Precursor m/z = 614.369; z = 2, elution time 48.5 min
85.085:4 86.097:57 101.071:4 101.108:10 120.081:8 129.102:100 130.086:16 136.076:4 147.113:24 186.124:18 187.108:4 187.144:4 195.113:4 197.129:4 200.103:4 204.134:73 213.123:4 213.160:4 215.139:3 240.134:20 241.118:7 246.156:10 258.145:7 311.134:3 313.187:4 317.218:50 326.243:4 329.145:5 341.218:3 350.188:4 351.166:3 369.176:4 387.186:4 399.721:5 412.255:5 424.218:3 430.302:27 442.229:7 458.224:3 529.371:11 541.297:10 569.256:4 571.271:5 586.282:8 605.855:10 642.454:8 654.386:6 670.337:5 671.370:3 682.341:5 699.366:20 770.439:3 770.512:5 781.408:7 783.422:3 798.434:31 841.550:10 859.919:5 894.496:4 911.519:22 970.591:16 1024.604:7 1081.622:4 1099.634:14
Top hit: KEEAQLVILGK (confidence 99%)
Mods: none | Molecular formula: C55H98N14O17 | Monoisotopic mass: 1226.7234 Da | Cleavages seen: 10 of 10 | Taxon: Dicentrarchus labrax | Measured neutral mass: 1226.723 Da
Ions assigned:
85.085 4 ?
86.097 57 immonium L/I
101.071 4 immonium Q
101.108 10 a_1
120.081 8 ?
129.102 100 y_1-H2O
130.086 16 y_1-NH3
136.076 4 ?
147.113 24 y_1
186.124 18 y_2-H2O
187.108 4 y_2-NH3
187.144 4 ?
195.113 4 ?
197.129 4 ?
200.103 4 int(AQ)
204.134 73 y_2
213.123 4 ?
213.160 4 int(LV)
215.139 3 ?
240.134 20 b_2-H2O
241.118 7 b_2-NH3
246.156 10 ?
258.145 7 b_2
311.134 3 int(EAQ-H2O)
313.187 4 int(AQL)
317.218 50 y_3
326.243 4 int(LVI)
329.145 5 int(EAQ)
341.218 3 int(QLV)
350.188 4 b_6 2+
351.166 3 ?
369.176 4 b_3-H2O
387.186 4 b_3
399.721 5 b_7 2+
412.255 5 int(AQLV)
424.218 3 ?
430.302 27 y_4
442.229 7 int(EAQL)
458.224 3 b_4
529.371 11 y_5
541.297 10 ?
569.256 4 b_5-NH3
571.271 5 ?
586.282 8 b_5
605.855 10 precursor-NH3 2+
642.454 8 y_6
654.386 6 ?
670.337 5 ?
671.370 3 a_6
682.341 5 b_6-NH3
699.366 20 b_6
770.439 3 a_7
770.512 5 y_7
781.408 7 b_7-NH3
783.422 3 ?
798.434 31 b_7
841.550 10 y_8
859.919 5 ?
894.496 4 b_8-NH3
911.519 22 b_8
970.591 16 y_9
1024.604 7 b_9
1081.622 4 b_10
1099.634 14 y_10

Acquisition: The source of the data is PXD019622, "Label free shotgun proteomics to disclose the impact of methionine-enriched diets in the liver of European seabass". The sample is from Dicentrarchus labrax. Experimental condition: material: liver; time: 85 days of feeding. Peptides were generated by digestion with trypsin. Source instrument: Q Exactive.